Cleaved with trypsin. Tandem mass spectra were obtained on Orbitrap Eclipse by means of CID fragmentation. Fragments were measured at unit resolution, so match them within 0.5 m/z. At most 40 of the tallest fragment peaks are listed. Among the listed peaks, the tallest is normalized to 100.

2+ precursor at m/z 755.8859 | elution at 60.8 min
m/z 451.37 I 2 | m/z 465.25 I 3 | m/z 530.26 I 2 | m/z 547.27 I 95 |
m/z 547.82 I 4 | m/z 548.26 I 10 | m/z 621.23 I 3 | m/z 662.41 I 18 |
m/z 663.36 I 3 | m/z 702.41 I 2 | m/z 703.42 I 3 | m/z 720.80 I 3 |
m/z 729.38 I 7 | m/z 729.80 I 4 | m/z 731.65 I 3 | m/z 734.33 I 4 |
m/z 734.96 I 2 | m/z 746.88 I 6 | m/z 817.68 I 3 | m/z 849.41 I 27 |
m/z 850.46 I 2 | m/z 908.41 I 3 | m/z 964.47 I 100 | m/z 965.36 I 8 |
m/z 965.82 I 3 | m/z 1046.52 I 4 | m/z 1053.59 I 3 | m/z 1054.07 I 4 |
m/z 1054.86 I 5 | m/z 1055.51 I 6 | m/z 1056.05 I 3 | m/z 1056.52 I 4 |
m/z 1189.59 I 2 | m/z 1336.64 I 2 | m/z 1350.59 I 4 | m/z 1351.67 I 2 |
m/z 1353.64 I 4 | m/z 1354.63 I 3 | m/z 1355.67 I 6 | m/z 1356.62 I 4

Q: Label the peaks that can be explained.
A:
  547.27 y4
  662.41 y5
  1046.52 y9
  465.25 b1
  621.23 b3
  734.33 b4
  849.41 b5
  964.47 b6
  1189.59 b8
  1336.64 b9
  530.26 y4-NH3
  746.88 precursor-H2O 2+
  663.36 y5 13C
  850.46 b5 13C
  965.36 b6 13C

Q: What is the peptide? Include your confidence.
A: (tmtpro)-C(cam)GVIDDPQFR
Reliability: secure, 99%

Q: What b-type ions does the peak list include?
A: b1, b3, b4, b5, b6, b8 and b9.

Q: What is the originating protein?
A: Phosphatase (KY5_2911, A0A291Q8A0), residues 70 to 79.

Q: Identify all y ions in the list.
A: y4, y5 and y9.